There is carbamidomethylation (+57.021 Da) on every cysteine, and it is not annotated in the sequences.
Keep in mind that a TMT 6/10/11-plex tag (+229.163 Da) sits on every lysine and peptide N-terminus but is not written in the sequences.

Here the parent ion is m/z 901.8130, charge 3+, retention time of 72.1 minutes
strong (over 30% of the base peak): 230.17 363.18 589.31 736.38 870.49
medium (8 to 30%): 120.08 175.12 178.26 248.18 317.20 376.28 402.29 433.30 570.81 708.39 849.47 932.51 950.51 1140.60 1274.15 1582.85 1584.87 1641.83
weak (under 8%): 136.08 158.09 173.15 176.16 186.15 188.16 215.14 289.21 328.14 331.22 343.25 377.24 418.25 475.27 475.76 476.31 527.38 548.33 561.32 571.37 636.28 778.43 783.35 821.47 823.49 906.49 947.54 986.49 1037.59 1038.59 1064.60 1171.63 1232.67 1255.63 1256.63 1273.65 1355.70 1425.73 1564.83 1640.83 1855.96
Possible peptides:
1) STGNFLTLSQAVDKFSADGMR [99%]
PTMs: only the fixed ones | Theoretical neutral mass: 2702.4103 Da | Backbone bonds with an ion: 15 of 20 | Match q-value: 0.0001 | Neutral mass: 2702.417 Da
Fragment matches: Imm-F (120.08) | y1-NH3 (158.09) | y1 (175.12) | internal-LT (215.14) | cleaved tag (230.17) | a1 (289.21) | b1 (317.20) | y3 (363.18) | b2 (418.25) | b3 (475.27) | a4 (561.32) | y8^2+ (570.81) | b4 (589.31) | y6 (636.28) | a5 (708.39) | b5 (736.38) | y7 (783.35) | a6 (821.47) | b6 (849.47) | b7-H2O (932.51) | b7 (950.51) | y8 (1140.60) | y9 (1255.63) | b20-NH3^2+ (1256.63) | y11 (1425.73) | y13 (1640.83) | y13 M+1 (1641.83)

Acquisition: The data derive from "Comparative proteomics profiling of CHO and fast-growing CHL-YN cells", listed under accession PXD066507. The sample derives from Cricetulus griseus. Proteolysis was carried out with trypsin. Measured on Orbitrap Fusion Lumos (HCD).